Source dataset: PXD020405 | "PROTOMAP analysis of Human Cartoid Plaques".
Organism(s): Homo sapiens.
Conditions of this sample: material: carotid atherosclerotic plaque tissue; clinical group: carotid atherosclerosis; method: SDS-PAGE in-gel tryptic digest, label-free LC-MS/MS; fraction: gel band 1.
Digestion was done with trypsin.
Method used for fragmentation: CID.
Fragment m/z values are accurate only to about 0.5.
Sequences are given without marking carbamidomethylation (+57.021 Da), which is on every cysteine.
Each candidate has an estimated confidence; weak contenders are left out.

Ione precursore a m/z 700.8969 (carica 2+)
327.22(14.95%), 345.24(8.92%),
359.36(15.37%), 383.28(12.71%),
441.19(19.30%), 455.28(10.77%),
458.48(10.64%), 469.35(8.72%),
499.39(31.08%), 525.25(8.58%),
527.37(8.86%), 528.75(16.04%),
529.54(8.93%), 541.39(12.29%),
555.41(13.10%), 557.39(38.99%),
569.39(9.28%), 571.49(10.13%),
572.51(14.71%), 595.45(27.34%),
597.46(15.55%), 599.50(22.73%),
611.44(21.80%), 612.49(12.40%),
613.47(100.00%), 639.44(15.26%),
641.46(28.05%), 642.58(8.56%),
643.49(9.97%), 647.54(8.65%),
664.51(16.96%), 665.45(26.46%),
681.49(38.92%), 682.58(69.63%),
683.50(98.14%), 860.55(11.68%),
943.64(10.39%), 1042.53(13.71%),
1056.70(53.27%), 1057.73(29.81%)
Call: (+27.99)-QTSPVSAMLVLVK (90%)
Modified residues: formylation on the N-terminus
Calculated monoisotopic mass: 1399.7745 Da
Error: +3.4 ppm
Share of listed intensity explained: 29%
Backbone bonds with an ion: 6 of 12
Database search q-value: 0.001
Organism: Homo sapiens
Precursor neutral mass: 1399.779 Da
Assigned peaks: 327.22 [b3-H2O] | 345.24 [b3] | 359.36 [y3] | 458.48 [y4] | 541.39 [b5] | 571.49 [y5] | 572.51 [y11++] | 611.44 [b6-NH3] | 681.49 [b7-H2O] | 860.55 [y8] | 943.64 [b9] | 1042.53 [b10] | 1056.70 [y10] | 1057.73 [y10 M+1]